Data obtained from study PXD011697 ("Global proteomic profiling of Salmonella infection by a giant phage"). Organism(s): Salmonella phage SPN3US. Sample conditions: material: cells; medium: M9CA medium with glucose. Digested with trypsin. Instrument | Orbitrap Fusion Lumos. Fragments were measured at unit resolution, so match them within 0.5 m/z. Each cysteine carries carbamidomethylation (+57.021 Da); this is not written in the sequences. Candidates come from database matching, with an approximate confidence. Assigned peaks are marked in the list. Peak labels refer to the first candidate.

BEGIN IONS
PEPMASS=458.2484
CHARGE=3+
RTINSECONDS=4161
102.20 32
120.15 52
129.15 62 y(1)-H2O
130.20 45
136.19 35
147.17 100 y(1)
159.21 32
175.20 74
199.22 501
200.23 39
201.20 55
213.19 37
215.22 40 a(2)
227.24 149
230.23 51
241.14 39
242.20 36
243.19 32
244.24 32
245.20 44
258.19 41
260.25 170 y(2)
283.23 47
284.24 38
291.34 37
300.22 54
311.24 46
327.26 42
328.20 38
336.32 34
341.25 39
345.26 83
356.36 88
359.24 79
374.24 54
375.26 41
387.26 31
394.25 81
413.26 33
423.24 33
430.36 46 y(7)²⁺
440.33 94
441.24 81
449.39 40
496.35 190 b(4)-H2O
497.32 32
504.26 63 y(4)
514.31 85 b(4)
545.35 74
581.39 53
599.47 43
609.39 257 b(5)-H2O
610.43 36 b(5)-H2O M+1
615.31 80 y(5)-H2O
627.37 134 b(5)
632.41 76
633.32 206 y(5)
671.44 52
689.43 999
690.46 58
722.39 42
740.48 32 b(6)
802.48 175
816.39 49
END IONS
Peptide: ELRDLLEEDIK (prob. 99%)
PTMs: none
Molecular formula: C59H101N15O22
Precursor mass error: -0.9 ppm
Cleavages seen: 6 of 10
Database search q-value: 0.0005
Order not shown by the fragments: E1-D4, E8-D9